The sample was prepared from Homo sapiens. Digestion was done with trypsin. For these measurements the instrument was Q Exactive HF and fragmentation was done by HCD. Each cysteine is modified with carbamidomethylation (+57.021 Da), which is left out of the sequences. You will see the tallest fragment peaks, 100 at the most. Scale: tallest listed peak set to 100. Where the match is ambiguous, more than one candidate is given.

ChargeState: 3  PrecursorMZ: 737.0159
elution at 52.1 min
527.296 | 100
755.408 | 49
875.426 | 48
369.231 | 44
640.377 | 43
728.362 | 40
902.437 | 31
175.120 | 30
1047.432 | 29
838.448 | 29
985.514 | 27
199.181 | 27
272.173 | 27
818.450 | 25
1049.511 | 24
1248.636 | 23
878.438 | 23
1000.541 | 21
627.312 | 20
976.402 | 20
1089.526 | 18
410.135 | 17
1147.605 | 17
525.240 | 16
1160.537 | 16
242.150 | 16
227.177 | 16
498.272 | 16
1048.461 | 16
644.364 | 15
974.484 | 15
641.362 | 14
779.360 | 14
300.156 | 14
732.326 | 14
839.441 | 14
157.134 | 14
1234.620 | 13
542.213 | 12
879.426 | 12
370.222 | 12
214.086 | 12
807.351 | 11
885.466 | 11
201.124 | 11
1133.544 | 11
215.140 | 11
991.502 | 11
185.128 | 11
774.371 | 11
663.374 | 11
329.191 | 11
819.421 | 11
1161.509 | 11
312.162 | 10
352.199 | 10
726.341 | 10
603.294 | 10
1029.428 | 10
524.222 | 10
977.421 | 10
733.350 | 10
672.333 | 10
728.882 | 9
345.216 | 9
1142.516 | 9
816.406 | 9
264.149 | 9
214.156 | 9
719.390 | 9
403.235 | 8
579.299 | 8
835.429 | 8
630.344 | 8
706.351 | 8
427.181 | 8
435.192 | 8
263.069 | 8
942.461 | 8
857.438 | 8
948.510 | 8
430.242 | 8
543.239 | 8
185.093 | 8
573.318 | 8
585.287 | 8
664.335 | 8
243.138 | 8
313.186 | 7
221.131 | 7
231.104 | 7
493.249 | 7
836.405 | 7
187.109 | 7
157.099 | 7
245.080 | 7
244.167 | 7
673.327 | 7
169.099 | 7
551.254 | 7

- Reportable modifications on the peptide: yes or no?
  Yes: oxidation on M13.

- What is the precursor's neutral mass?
  A neutral mass of 2208.026 Da follows from (m/z − 1.00728) × 3.

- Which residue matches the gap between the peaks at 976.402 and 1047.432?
  The peaks are 71.030 apart, matching alanine (A) with residue mass 71.037.

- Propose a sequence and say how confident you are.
  SPYSPAEEDALFM(+15.99)DLPTGPR (99%)

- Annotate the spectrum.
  [(527.296, "y5"), (755.408, "y7"), (640.377, "y6"), (902.437, "y8"), (175.120, "y1"), (1047.432, "b10"), (838.448, "y8-CH4SO"), (985.514, "y9-CH4SO"), (272.173, "y2"), (1049.511, "y9"), (976.402, "b9"), (300.156, "int. DAL"), (732.326, "b7"), (542.213, "int. PAEED"), (329.191, "y3"), (312.162, "y3-NH3"), (1029.428, "b10-H2O"), (1142.516, "b11-H2O"), (264.149, "y5++"), (427.181, "int. PAEE"), (435.192, "b4"), (430.242, "y4"), (185.093, "b2"), (157.099, "a2")]

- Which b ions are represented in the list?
  b2, b4, b7, b9 and b10.

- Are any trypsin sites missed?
  Zero.

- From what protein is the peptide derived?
  Pleckstrin homology domain-containing family A member 7 (PLEKHA7, Q6IQ23), residues 363 to 382.